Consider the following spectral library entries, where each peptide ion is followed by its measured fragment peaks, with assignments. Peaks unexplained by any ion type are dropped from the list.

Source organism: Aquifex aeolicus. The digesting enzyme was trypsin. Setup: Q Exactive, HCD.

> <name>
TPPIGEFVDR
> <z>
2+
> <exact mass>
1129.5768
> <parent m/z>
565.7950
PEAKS
1. 171.113 Th / 4463 "a2"
2. 175.119 Th / 2224 "y1"
3. 181.097 Th / 380 "b2-H2O"
4. 183.149 Th / 1490 "int. PI-CO"
5. 199.108 Th / 1702 "b2"
6. 211.143 Th / 432 "int. PI"
7. 278.150 Th / 251 "b3-H2O"
8. 296.160 Th / 672 "b3"
9. 466.746 Th / 1938 "y8++"
10. 515.272 Th / 4905 "y9++"
11. 536.288 Th / 380 "y4"
12. 665.331 Th / 351 "y5"
13. 722.347 Th / 2964 "y6"
14. 818.399 Th / 471 "y7-NH3"
15. 835.433 Th / 1615 "y7"
16. 932.482 Th / 10000 "y8"
Match confidence: 99%

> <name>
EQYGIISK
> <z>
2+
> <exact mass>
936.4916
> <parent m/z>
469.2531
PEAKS
1. 171.113 Th / 818 "int. GI"
2. 201.123 Th / 1245 "int. IS"
3. 216.134 Th / 1519 "y2-H2O"
4. 221.092 Th / 598 "int. YG"
5. 234.145 Th / 10000 "y2"
6. 240.098 Th / 5615 "b2-H2O"
7. 241.080 Th / 881 "b2-NH3"
8. 258.108 Th / 1344 "b2"
9. 284.196 Th / 448 "int. GII"
10. 334.176 Th / 2498 "int. YGI"
11. 340.703 Th / 699 "y6++"
12. 347.229 Th / 7651 "y3"
13. 371.230 Th / 481 "int. GIIS"
14. 395.728 Th / 497 "y7-H2O++"
15. 403.159 Th / 2068 "b3-H2O"
16. 460.182 Th / 3225 "b4-H2O"
17. 460.316 Th / 1252 "y4"
18. 517.335 Th / 8125 "y5"
19. 680.398 Th / 8496 "y6"
20. 791.433 Th / 969 "y7-NH3"
Match confidence: 99%

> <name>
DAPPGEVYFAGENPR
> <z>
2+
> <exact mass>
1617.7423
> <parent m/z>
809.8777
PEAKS
1. 159.076 Th / 462 "a2"
2. 175.119 Th / 539 "y1"
3. 187.071 Th / 518 "b2"
4. 240.098 Th / 874 "int. AGE-H2O"
5. 258.106 Th / 616 "int. AGE"
6. 284.125 Th / 888 "b3"
7. 381.179 Th / 1084 "b4"
8. 572.275 Th / 679 "y5"
9. 668.327 Th / 759 "y12++"
10. 716.846 Th / 10000 "y13++"
11. 790.384 Th / 801 "y7"
12. 953.446 Th / 1277 "y8"
13. 1052.512 Th / 943 "y9"
14. 1238.581 Th / 828 "y11"
15. 1335.640 Th / 2532 "y12"
Match confidence: 99%

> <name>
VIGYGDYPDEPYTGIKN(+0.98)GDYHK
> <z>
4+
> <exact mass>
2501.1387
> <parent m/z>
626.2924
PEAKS
1. 185.165 Th / 10000 "a2"
2. 213.159 Th / 3862 "b2"
3. 270.181 Th / 1617 "b3"
4. 278.113 Th / 1726 "int. GYG"
5. 284.172 Th / 2067 "y2"
6. 336.119 Th / 2087 "int. YGD"
7. 342.130 Th / 4185 "int. PDE"
8. 362.172 Th / 1603 "int. PYT"
9. 393.139 Th / 4211 "int. GYGD"
10. 447.235 Th / 2715 "y3"
11. 567.284 Th / 1622 "y10++"
12. 578.935 Th / 4419 "y15+++"
13. 605.294 Th / 3330 "b6"
14. 619.278 Th / 3206 "y5"
15. 688.333 Th / 2358 "y12-H2O++"
16. 697.339 Th / 9829 "y12++"
17. 734.307 Th / 5078 "y6"
18. 752.853 Th / 4243 "y13-H2O++"
19. 761.865 Th / 2559 "y13++"
20. 768.359 Th / 1769 "b7"
21. 819.369 Th / 3833 "y14++"
22. 819.872 Th / 4768 "y14++ isotope"
23. 858.899 Th / 1588 "y15-H2O++"
24. 859.399 Th / 2206 "y15-NH3++"
25. 862.410 Th / 3748 "y7"
26. 867.902 Th / 8013 "y15++"
27. 1032.511 Th / 1626 "y9"
28. 1133.556 Th / 1862 "y10"
Match confidence: 98%